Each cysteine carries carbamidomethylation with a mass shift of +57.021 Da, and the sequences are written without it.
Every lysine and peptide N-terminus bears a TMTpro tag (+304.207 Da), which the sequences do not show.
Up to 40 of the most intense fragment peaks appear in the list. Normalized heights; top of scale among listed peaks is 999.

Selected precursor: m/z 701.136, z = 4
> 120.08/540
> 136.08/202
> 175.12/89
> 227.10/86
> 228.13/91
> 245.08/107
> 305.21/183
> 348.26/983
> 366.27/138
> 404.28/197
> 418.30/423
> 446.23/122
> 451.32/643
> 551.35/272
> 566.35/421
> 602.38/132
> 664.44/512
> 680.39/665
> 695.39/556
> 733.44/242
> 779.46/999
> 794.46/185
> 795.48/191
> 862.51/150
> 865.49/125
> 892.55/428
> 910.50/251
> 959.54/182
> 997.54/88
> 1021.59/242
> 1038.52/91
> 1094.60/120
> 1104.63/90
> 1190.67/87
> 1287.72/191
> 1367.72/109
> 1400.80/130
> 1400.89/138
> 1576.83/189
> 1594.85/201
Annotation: y1 +K = 451.32; y2 +D = 566.35; y3 +E = 695.39; y4 +V = 794.46; y5 +A = 865.49; y8 +GAT = 1094.60; b1 +I = 418.30; b3 +FD = 680.39; b4 +V = 779.46; b5 +I = 892.55; b6 +E = 1021.59; b9 +TNM = 1367.72; b11 +NL = 1594.85; b7-H2O = 1104.63; b11-H2O = 1576.83; int NL = 228.13; int ED = 245.08; Imm-F = 120.08; cleaved tag = 305.21
Peptide call: IFDVIETNMNLIGATAVEDK [confident, 99%]
PTMs: only the fixed ones
Formula: C112[13C]14H207N25[15N]4O39S
Order not shown by the fragments: F2-D3, T7-M9, N10-L11, G13-T15

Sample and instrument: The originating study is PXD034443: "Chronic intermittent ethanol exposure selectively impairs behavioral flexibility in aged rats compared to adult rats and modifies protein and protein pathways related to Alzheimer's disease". The sample material stems from Rattus norvegicus. Conditions of this sample: material: hippocampus; time: aged (70 weeks old at start); tmt mix: ethanol gavage and water gavage rats; fraction: 11. Proteolysis was carried out with trypsin. Spectrometer: Q Exactive HF.